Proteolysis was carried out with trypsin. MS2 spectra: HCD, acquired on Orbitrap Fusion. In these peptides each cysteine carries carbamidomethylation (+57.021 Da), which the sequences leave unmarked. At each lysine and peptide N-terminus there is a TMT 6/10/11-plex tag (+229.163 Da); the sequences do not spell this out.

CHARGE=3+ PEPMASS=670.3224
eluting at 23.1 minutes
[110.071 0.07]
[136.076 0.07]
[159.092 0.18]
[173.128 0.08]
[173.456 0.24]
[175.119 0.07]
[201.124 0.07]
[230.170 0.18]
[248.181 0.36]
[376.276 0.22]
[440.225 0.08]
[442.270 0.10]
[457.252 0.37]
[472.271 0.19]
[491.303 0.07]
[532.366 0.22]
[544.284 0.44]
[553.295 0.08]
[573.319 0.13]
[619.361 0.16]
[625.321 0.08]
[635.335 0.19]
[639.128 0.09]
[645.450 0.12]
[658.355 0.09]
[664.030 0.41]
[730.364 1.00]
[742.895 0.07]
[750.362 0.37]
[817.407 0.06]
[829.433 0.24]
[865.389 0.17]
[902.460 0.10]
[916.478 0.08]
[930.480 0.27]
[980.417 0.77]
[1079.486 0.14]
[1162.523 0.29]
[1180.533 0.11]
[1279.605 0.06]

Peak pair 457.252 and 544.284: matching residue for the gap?
The gap comes to 87.032. The residue that fits is serine (S), residue mass 87.032.

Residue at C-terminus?
That is arginine (R).

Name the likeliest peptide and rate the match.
{"NQYDN[Deamidated]DVTVWSPQGR": "99%"}

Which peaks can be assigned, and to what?
y1 175.119, y4 457.252, y5 544.284, y6 730.364, y7 829.433, y8 930.480, b2 472.271, b3 635.335, b4 750.362, b5 865.389, b6 980.417, b7 1079.486, b8 1180.533, b9 1279.605, y4-17 440.225, b8-18 1162.523, internal-VT-28 173.128, internal-VT 201.124, imm. Y 136.076, imm. W 159.092, cleaved tag 230.170

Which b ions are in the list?
b2, b3, b4, b5, b6, b7, b8 and b9.

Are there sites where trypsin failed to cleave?
Missed sites: 0.